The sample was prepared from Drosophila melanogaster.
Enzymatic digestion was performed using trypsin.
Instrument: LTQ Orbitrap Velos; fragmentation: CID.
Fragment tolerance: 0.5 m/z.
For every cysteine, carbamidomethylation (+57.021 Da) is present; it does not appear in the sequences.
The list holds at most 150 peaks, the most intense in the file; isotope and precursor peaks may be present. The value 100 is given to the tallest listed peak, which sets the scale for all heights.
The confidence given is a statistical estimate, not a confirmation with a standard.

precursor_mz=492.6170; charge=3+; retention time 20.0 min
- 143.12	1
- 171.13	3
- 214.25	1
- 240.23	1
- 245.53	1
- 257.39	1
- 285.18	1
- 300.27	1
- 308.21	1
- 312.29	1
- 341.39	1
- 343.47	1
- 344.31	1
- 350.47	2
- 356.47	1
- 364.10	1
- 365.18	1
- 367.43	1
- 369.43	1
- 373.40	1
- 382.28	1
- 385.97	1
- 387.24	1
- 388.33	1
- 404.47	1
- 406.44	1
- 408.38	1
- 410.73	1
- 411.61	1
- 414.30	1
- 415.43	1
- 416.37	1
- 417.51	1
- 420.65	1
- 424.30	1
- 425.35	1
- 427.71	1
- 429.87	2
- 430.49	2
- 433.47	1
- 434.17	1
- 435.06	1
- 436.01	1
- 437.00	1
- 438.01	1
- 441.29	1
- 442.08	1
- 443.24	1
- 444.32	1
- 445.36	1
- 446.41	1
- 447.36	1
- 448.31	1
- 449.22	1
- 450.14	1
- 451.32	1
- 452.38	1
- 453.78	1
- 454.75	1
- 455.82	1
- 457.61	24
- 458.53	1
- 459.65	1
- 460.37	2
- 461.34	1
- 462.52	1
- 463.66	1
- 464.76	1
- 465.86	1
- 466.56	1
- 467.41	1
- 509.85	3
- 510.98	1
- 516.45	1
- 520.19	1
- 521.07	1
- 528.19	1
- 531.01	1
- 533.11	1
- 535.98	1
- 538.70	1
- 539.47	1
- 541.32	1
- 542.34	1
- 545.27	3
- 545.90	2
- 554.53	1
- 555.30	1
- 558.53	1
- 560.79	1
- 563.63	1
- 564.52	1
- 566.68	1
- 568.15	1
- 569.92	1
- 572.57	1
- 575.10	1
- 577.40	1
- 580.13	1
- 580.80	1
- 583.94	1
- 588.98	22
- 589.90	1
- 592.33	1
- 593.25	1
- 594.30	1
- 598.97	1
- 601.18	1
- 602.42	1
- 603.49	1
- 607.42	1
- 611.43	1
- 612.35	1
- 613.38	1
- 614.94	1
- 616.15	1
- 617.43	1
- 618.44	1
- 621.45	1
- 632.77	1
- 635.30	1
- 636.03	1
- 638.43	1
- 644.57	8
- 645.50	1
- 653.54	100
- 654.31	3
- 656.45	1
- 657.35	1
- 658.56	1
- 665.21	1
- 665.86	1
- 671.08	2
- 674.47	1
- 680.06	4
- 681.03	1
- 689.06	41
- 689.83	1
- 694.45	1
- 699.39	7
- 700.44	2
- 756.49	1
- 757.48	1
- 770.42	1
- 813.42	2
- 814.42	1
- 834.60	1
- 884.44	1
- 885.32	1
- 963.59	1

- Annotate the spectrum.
  y8++ 460.37
y9++ 509.85
y10++ 545.27
y11++ 588.98
y12++ 653.54
y13++ 689.06
b2 171.13
y12-H2O++ 644.57
y13-H2O++ 680.06

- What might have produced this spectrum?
  VAESAVVSRPHPVK
Probability: 0.99

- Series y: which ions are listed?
  y8, y9, y10, y11, y12 and y13.

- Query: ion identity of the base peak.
  mz=653.54; ion=y12++; description=the last 12 residues (ESAVVSRPHPVK), charge 2+